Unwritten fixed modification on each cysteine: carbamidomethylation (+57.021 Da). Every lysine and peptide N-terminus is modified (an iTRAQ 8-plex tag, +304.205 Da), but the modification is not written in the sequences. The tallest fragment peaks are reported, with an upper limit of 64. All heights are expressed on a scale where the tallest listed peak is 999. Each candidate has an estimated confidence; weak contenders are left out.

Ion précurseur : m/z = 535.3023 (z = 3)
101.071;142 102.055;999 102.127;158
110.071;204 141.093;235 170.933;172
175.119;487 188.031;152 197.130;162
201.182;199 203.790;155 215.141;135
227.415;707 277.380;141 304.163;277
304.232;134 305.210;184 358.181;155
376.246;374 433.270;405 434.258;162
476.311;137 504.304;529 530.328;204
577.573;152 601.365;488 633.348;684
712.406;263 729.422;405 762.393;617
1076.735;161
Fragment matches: [(175.119, "y1"), (304.163, "y2"), (530.328, "y4"), (601.365, "y5"), (729.422, "y6"), (376.246, "b1"), (433.270, "b2"), (504.304, "b3"), (633.348, "b4"), (762.393, "b5"), (712.406, "y6-NH3"), (476.311, "a3"), (101.071, "Imm-Q"), (102.055, "Imm-E"), (305.210, "intact tag")]
Possible identities:
1. AGAEELQALLER (prob. 99%)
PTMs: only the fixed ones
Molecular formula: C62[13C]7H118N19[15N]O23
Error: -2.1 ppm
Backbone bonds with an ion: 10 of 11
Neutral mass: 1602.885 Da

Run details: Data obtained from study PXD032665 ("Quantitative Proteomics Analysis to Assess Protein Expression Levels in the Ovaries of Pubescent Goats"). Taxon: Capra hircus. Sample conditions: strain: Anhui white goat; material: ovary; itraq mix: prepubertal and pubertal ovaries. The peptides come from proteins digested with trypsin. The instrument used was Q Exactive HF.